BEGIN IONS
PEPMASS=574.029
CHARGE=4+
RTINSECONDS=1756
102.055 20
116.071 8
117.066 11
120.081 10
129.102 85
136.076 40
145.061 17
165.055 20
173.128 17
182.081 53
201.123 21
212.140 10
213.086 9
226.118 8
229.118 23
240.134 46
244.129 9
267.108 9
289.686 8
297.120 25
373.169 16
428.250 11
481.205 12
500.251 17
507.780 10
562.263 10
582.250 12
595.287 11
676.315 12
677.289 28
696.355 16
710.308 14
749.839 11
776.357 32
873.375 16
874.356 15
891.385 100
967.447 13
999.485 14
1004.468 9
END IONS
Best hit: KQREEQAEPDGTEVADKISY, 60%
Peaks accounted for: {"immonium E": 102.055, "immonium Y": 136.076, "y1": 182.081, "b2-NH3": 240.134, "int ADKI": 428.250, "b8^2+": 500.251, "b12-H2O^2+": 676.315, "y6": 696.355, "b13^2+": 749.839, "b8": 999.485}

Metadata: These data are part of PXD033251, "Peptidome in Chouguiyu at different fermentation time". Sample source (organism): Siniperca chuatsi. Recorded for this sample: material: fermented fish (Chouguiyu); treatment: spontaneous fermentation; time: 8 days fermentation; extract: peptide extract (0.01 M HCl, ethanol deproteinised). Which protease was used? None; the peptides were measured undigested. Instrument used: Q Exactive HF. Fragmentation used: HCD.